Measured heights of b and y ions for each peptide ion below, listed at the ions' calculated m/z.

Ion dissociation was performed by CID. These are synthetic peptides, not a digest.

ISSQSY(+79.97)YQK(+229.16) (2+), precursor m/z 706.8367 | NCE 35
667.398  100 = y3
997.459  54 = y5
606.779  48 = y7^2
376.276  46 = y1
910.427  32 = y4
504.334  29 = y2
650.295  22 = y8^2
1037.398  16 = b8
563.263  10 = y6^2
746.276  9 = b6
416.214  7 = b4
499.233  7 = y5^2
909.339  7 = b7
503.246  3 = b5
1212.550  2 = y7

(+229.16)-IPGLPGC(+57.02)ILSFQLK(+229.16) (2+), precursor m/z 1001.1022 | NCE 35
829.979  100 = y13^2
1658.950  88 = y13
1391.792  58 = y10
343.254  25 = b1
964.603  22 = y6
610.413  21 = b4
376.276  20 = y1
696.400  18 = y10^2
851.519  13 = y5
489.360  8 = y2
764.487  8 = y4
497.328  7 = b3
617.418  7 = y3
1625.929  7 = b13
1150.686  5 = b9
1237.718  5 = y8
1512.845  5 = b12
1037.602  4 = b8
781.452  3 = y12^2
1077.687  3 = y7
1294.739  3 = y9
1561.897  3 = y12
440.307  2 = b2
619.362  2 = y8^2
752.942  2 = y11^2
924.517  2 = b7
1384.786  2 = b11
1504.876  2 = y11
647.873  1 = y9^2
707.465  1 = b5

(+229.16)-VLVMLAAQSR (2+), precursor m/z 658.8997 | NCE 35
988.561  100 = y9
776.408  55 = y7
875.477  54 = y8
329.239  49 = b1
541.391  47 = b3
442.323  46 = b2
672.432  39 = b4
856.553  34 = b6
785.516  33 = b5
927.590  21 = b7
532.284  19 = y5
461.247  9 = y4
1055.648  8 = b8
1142.681  7 = b9
262.151  2 = y2
390.210  2 = y3

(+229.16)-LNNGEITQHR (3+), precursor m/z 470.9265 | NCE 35
541.284  100 = y4
757.404  70 = b5
654.368  62 = y5
628.362  33 = b4
327.688  32 = y5^2
440.236  27 = y3
457.297  22 = b2
312.178  19 = y2
271.146  16 = y4^2
571.340  14 = b3
618.830  10 = b9^2
343.254  9 = b1
870.488  9 = b6
175.119  8 = y1
420.720  8 = y7^2
783.411  7 = y6
477.741  5 = y8^2
392.209  4 = y6^2
220.622  2 = y3^2
840.432  1 = y7
1099.594  1 = b8

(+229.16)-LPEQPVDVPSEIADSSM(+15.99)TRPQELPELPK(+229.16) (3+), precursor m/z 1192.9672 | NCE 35
1617.824  100 = y27^2
1008.556  94 = b7
929.501  83 = y14^2
1285.173  61 = y21^2
1440.747  56 = y24^2
1552.787  50 = b26^2
1235.638  44 = y20^2
473.328  39 = y2
1719.900  39 = b14
1107.625  33 = b8
697.408  28 = b4
812.508  28 = y5
1079.075  28 = y17^2
1383.197  28 = b23^2
1496.245  28 = b25^2
1149.578  22 = b19^2
569.350  17 = b3
586.413  17 = y3
925.592  17 = y6
1279.746  17 = y9
1326.655  17 = b22^2
343.254  11 = b1
987.014  11 = y15^2
1143.596  11 = y18^2
1342.686  11 = y22^2
376.276  6 = y1
1022.533  6 = y16^2
1392.220  6 = y23^2
1420.752  6 = b11
1431.723  6 = b24^2